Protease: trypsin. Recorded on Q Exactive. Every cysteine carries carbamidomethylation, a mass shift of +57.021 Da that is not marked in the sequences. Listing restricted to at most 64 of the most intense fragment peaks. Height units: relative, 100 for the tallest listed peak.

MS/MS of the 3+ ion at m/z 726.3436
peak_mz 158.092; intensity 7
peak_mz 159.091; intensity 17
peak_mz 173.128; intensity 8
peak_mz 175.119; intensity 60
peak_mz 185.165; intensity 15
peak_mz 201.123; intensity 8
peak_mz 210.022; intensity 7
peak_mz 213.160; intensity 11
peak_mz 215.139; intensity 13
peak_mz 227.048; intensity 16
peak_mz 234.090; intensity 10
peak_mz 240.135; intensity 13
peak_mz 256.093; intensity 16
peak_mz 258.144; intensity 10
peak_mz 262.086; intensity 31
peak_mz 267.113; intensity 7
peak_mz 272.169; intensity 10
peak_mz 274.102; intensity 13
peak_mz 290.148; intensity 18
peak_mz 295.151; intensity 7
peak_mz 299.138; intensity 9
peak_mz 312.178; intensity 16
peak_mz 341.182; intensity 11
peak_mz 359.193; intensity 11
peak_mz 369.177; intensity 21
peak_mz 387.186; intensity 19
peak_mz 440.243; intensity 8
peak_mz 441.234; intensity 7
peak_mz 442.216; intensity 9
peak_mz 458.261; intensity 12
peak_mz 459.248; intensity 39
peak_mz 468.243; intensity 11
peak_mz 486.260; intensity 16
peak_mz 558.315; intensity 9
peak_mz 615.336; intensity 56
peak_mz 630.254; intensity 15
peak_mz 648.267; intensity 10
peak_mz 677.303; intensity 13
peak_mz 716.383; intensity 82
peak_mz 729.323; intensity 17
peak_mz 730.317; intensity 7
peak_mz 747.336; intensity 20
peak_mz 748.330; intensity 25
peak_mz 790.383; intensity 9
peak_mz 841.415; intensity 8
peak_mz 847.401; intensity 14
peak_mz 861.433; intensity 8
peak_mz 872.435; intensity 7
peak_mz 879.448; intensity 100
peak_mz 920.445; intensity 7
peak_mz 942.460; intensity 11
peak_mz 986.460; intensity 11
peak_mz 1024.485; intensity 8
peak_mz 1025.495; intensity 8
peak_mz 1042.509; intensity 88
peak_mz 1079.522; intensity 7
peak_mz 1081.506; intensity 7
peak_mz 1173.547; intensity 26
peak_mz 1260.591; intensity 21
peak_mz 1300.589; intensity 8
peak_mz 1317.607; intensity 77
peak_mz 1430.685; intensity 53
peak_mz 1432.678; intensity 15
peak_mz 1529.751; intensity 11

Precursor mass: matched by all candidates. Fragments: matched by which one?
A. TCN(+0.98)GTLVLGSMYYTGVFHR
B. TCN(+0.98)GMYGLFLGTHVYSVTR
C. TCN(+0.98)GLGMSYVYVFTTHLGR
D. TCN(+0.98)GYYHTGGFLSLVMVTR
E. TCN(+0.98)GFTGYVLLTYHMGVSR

A, sequence TCN(+0.98)GTLVLGSMYYTGVFHR. b and y ions that find a matching peak: 16 for A, 3 for B, 3 for C, 4 for D and 3 for E.

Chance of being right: 0.95
Peak identities: 158.09 -> y1-NH3; 175.12 -> y1; 185.17 -> int LV-CO; 213.16 -> int LV; 215.14 -> int TL; 234.09 -> a2; 240.14 -> int LGS-H2O; 256.09 -> int N(+0.98)GT-H2O; 258.14 -> int LGS; 262.09 -> b2; 274.10 -> int N(+0.98)GT; 295.15 -> y2-NH3; 312.18 -> y2; 387.19 -> int N(+0.98)GTL; 441.23 -> y3-H2O; 442.22 -> y3-NH3; 459.25 -> y3; 558.32 -> y4; 615.34 -> y5; 630.25 -> b6-H2O; 648.27 -> b6; 716.38 -> y6; 729.32 -> b7-H2O; 730.32 -> b7-NH3; 747.34 -> b7; 861.43 -> y7-H2O; 879.45 -> y7; 986.46 -> b10-H2O; 1025.50 -> y8-NH3; 1042.51 -> y8; 1173.55 -> y9; 1260.59 -> y10; 1300.59 -> y11-NH3; 1317.61 -> y11; 1430.69 -> y12; 1529.75 -> y13